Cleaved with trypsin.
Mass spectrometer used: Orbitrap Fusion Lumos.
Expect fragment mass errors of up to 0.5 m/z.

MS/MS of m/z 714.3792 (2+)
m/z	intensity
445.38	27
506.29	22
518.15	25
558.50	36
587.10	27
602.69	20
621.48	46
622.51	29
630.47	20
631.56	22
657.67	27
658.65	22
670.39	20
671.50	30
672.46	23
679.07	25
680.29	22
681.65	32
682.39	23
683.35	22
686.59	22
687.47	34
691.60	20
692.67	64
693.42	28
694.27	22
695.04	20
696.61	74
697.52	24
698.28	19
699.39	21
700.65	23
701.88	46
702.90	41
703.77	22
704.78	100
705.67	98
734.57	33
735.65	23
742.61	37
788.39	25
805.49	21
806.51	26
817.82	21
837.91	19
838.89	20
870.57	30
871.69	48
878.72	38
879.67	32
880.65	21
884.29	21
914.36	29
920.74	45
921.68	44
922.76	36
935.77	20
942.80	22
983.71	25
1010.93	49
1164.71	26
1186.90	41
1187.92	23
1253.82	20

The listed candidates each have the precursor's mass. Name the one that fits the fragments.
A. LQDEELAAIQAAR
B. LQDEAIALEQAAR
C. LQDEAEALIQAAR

Answer C: LQDEAEALIQAAR.

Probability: 99%
Ions assigned: 871.69 y8, 1186.90 y11, 742.61 y7, 558.50 y5, 671.50 y6, 870.57 b8, 445.38 y4, 1164.71 b11-H2O, 983.71 b9, 1187.92 y11 isotope, 942.80 y9, 1253.82 b12